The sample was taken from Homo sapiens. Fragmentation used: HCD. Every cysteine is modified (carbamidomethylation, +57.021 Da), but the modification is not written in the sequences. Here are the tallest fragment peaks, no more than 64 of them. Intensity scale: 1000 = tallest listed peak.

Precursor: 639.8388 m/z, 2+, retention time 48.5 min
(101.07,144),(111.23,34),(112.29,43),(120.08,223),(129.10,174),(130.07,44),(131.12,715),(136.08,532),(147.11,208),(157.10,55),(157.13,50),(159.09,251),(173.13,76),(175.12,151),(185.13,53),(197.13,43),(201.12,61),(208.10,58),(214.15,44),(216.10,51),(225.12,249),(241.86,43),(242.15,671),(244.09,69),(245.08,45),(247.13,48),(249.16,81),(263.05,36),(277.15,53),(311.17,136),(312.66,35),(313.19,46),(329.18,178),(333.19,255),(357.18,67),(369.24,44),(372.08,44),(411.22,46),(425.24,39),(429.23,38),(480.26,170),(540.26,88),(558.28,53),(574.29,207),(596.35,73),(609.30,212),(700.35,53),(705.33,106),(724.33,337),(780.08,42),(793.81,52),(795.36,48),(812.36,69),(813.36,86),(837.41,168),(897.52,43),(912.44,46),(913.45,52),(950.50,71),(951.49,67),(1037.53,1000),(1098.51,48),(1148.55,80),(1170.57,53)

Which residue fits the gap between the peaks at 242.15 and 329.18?
gap=87.03; residue=serine (S); residue mass=87.03

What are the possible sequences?
IQSLLDEFWK
Reliability: 0.99

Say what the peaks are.
1037.53	y8
242.15	b2
724.33	y5
333.19	y2
159.09	imm W
225.12	b2-NH3
120.08	imm F
609.30	y4
147.11	y1
574.29	y9-H2O++
329.18	b3
129.10	y1-H2O
480.26	y3
837.41	y6
101.07	imm Q
311.17	b3-H2O
1148.55	y9-NH3
173.13	internal SL-CO
950.50	y7
201.12	internal SL
216.10	internal QS
245.08	internal DE
214.15	a2
425.24	b4-NH3

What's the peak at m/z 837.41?
At m/z 837.41 the ion is y6, which denotes the last 6 residues (LDEFWK), charge 1+.

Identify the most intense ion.
m/z: 1037.53 | Ion: y8 | Description: the last 8 residues (SLLDEFWK), charge 1+

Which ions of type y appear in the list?
y1, y2, y3, y4, y5, y6, y7 and y8.